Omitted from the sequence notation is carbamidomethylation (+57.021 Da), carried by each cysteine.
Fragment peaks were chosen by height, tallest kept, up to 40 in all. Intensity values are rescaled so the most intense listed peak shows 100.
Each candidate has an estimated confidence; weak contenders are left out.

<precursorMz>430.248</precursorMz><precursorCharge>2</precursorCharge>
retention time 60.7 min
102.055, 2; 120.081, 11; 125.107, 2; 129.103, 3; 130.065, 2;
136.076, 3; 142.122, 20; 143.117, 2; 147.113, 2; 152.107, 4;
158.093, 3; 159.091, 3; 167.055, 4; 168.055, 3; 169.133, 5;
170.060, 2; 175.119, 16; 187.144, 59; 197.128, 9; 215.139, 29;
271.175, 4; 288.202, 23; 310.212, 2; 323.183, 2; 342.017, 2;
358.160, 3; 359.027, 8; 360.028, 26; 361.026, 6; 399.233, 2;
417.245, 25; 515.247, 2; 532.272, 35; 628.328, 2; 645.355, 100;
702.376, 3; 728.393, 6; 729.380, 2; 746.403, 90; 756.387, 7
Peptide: ITLDELR
Estimated confidence: confident
Modified residues: none; Theoretical neutral mass: 858.4811 Da; Intensity explained: 78%; Bond coverage: 6 of 6; Neutral mass: 858.481 Da; Order taken from the database: none
Ion assignments:
175.119 y1
288.202 y2
417.245 y3
532.272 y4
645.355 y5
323.183 y5(2+)
746.403 y6
215.139 b2
158.093 y1-17
271.175 y2-17
399.233 y3-18
515.247 y4-17
628.328 y5-17
728.393 y6-18
729.380 y6-17
197.128 b2-18
310.212 b3-18
187.144 a2
358.160 internal LDE
102.055 immonium E

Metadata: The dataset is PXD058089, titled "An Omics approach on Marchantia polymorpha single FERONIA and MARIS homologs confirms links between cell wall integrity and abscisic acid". Organism: Marchantia polymorpha. Conditions of this sample: run type: fraction series; material: thallus with rhizoids; pooled conditions: Tak-1, Tak-2, Mpfer-1, Mpmri-1; extract: strong cation exchange fractionation; fraction: SCX fraction 7. Digestion of the proteins employed trypsin. MS instrument: Q Exactive Plus | fragmentation: HCD.